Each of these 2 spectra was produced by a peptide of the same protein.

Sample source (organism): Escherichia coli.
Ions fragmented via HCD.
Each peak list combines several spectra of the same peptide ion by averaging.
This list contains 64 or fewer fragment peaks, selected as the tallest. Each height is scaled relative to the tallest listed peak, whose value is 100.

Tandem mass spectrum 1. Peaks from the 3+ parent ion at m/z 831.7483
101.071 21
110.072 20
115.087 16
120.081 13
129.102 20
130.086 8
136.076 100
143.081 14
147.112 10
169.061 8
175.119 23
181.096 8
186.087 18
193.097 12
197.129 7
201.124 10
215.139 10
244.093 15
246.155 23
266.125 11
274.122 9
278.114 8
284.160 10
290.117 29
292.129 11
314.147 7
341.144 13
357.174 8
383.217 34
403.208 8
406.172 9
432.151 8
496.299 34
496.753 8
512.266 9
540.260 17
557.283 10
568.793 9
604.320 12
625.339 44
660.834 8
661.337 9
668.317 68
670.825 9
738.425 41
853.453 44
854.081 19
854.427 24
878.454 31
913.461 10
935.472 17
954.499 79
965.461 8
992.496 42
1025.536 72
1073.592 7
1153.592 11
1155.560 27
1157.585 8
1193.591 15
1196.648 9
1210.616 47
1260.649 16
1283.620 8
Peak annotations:
m/z 175.119: y1 +R
m/z 246.155: y2 +A
m/z 383.217: y3 +H
m/z 496.299: y4 +I
m/z 625.339: y5 +E
m/z 738.425: y6 +I
m/z 853.453: y7 +D
m/z 954.499: y8 +T
m/z 1025.536: y9 +A
m/z 1153.592: y10 +Q
m/z 1210.616: y11 +G
m/z 913.461: y17^2
m/z 143.081: b1 +(+43.01)-V
m/z 290.117: b2 +M(+15.99)
m/z 540.260: b4 +IH
m/z 668.317: b5 +Q
m/z 878.454: b7 +PL
m/z 935.472: b8 +G
m/z 992.496: b9 +G
m/z 496.753: b9^2
m/z 1155.560: b10 +Y
m/z 1283.620: b11 +Q
m/z 670.825: b12^2 +G
m/z 568.793: y10-NH3^2
m/z 1193.591: y11-NH3
m/z 660.834: y12-H2O^2
m/z 604.320: b5-CH4SO
m/z 115.087: a1
m/z 512.266: a4
m/z 186.087: internal-QG
m/z 266.125: internal-HQ
m/z 278.114: internal-GGY
m/z 292.129: internal-YQ
m/z 314.147: internal-QGQ
m/z 406.172: internal-GGYQ
m/z 101.071: imm. Q
m/z 110.072: imm. H
m/z 136.076: imm. Y
m/z 661.337: y12-H2O^2 M+1
Possible peptides:
#1 (+43.01)-VM(+15.99)IHQPLGGYQGQATDIEIHAR | 0.98

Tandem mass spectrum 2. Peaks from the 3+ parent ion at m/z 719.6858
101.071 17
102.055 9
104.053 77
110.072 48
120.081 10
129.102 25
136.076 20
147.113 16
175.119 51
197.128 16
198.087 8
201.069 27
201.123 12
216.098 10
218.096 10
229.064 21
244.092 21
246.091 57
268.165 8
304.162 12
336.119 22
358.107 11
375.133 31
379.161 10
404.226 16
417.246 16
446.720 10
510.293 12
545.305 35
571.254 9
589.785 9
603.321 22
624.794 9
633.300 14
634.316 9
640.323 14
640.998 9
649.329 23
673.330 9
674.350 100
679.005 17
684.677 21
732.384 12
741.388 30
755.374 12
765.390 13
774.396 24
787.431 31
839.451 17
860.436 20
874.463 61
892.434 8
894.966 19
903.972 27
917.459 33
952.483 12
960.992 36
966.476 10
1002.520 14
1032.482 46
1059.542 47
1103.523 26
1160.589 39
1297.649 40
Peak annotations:
m/z 175.119: y1 +R
m/z 304.162: y2 +E
m/z 417.246: y3 +I
m/z 545.305: y4 +Q
m/z 674.350: y5 +E
m/z 787.431: y6 +L
m/z 874.463: y7 +S
m/z 1002.520: y8 +Q
m/z 1059.542: y9 +G
m/z 1160.589: y10 +T
m/z 1297.649: y11 +H
m/z 649.329: y11^2
m/z 741.388: y13^2 +AL
m/z 246.091: b2 +MN
m/z 375.133: b3 +E
m/z 640.323: y11-H2O^2
m/z 732.384: y13-H2O^2
m/z 229.064: b2-NH3
m/z 358.107: b3-NH3
m/z 218.096: a2
m/z 198.087: internal-QS-H2O
m/z 201.123: internal-SL
m/z 216.098: internal-QS
m/z 244.092: internal-NE
m/z 101.071: imm. Q
m/z 102.055: imm. E
m/z 104.053: imm. M
m/z 110.072: imm. H
Possible peptides:
#1 MNELM(+57.02)ALHTGQSLEQIER | 0.99

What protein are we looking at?
ATP-dependent Clp protease proteolytic subunit (clpP, P0A6G7).

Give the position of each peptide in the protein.
VMIHQPLGGYQGQATDIEIHAR (133-154), MNELMALHTGQSLEQIER (163-180).

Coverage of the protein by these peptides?
Coverage by residue: 40 of 207 (19%).